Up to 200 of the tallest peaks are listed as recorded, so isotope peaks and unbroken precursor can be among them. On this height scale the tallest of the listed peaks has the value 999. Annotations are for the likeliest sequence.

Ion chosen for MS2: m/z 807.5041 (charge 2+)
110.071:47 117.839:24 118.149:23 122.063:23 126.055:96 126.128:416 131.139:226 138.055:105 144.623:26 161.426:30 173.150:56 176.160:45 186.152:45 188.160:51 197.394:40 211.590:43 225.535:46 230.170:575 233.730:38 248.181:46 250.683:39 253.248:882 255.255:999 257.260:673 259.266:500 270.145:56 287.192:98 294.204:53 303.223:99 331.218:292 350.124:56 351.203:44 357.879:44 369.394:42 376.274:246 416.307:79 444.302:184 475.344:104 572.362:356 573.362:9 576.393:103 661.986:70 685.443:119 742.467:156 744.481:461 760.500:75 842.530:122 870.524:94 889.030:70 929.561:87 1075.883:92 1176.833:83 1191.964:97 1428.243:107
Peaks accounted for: y1 +K[+229.1629] (376.274), y2 +V (475.344), y3 +T (576.393), y5 +PA (744.481), y7 +GQ (929.561), b1 +[+229.1629]-T (331.218), b2 +I (444.302), b3 +Q (572.362), b4 +L (685.443), b5 +G (742.467), b6 +Q (870.524), a1 (303.223), a2 (416.307), a6 (842.530), PAT internal (270.145), intact tag (230.170), reporter ion (126.128), reporter ion (131.139), b3+i (573.362)
Possible sequences:
1. [+229.1629]-TIQLGQPATVK[+229.1629] [almost certain, 99%]
PTMs: a TMT 6/10/11-plex tag on the N-terminus and a TMT 6/10/11-plex tag on K11 | Elemental formula: C67[13C]8H130N16[15N]2O20 | Calculated mass: 1612.9918 Da | Bonds covered: 9 of 10 | Protein: Proteasome subunit beta (KIW84_050865, A0A9D4WIJ8) | Order taken from the database: P7-A8

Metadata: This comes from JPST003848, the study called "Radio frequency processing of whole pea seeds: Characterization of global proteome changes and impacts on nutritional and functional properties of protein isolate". The specimen is from Lathyrus oleraceus subsp. oleraceus. Recorded for this sample: material: seed protein isolate. The proteins were cleaved with trypsin. Recorded on Q Exactive.